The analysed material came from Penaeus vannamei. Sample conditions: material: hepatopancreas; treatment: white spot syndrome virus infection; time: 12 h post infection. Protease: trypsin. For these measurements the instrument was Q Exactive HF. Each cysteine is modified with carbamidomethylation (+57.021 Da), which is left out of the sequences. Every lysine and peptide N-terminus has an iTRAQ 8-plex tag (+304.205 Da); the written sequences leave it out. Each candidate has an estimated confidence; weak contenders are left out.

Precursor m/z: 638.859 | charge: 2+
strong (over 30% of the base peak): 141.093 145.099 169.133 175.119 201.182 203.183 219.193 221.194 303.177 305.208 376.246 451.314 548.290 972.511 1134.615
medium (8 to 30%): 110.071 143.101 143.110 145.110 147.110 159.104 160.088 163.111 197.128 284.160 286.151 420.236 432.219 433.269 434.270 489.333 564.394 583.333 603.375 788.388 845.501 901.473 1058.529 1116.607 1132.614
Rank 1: AINLEEQR, probability 99%
Calculated monoisotopic mass: 1275.7090 Da
Matched intensity: 24%
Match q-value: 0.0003
Source protein: THO complex subunit 1 (C7M84_022467, A0A3R7MJG4)
Location: 563-570
Assigned peaks: b1 376.246, y2 303.177, y1 175.119, y7 901.473, y6 788.388, b3 603.375, b2 489.333, b5 845.501, y3 432.219, y2-NH3 286.151